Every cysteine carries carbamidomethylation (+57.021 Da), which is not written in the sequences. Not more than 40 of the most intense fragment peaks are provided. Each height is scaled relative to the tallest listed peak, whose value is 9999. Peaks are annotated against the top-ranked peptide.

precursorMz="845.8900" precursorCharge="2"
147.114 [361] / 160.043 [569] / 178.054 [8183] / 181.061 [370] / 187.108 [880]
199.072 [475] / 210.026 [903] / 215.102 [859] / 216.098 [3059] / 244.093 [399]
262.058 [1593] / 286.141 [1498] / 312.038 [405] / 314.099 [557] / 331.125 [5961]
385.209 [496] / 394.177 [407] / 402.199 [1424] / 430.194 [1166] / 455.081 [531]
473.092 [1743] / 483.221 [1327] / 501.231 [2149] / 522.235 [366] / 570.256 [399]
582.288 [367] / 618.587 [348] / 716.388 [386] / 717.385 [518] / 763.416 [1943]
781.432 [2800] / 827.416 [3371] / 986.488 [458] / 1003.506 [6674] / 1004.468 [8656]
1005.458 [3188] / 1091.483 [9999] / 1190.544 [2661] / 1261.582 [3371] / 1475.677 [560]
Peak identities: 147.114: y1 | 394.177: y3 | 522.235: y4 | 1091.483: y9 | 1190.544: y10 | 1261.582: y11 | 1475.677: y13 | 216.098: b2 | 331.125: b3 | 430.194: b4 | 501.231: b5 | 199.072: b2-17 | 314.099: b3-17 | 483.221: b5-18 | 582.288: b6-18 | 402.199: a4 | 187.108: internal-VS | 215.102: internal-DV | 244.093: internal-QD | 286.141: internal-DVA | 385.209: internal-DVAV
Putative IDs:
1. SQDVAVSPQQQ[Deamidated]QCSK 35%
2. SQDVAVSPQ[Deamidated]QQQCSK 35%
3. SQDVAVSPQQ[Deamidated]QQCSK 30%
Same sequence; the site is what is uncertain.

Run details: The specimen is from Homo sapiens. Sample conditions: strain: HEK293T; material: cells; method: Q Exactive, data-dependent MS/MS. Digestion of the proteins employed trypsin. The fragments were produced by HCD.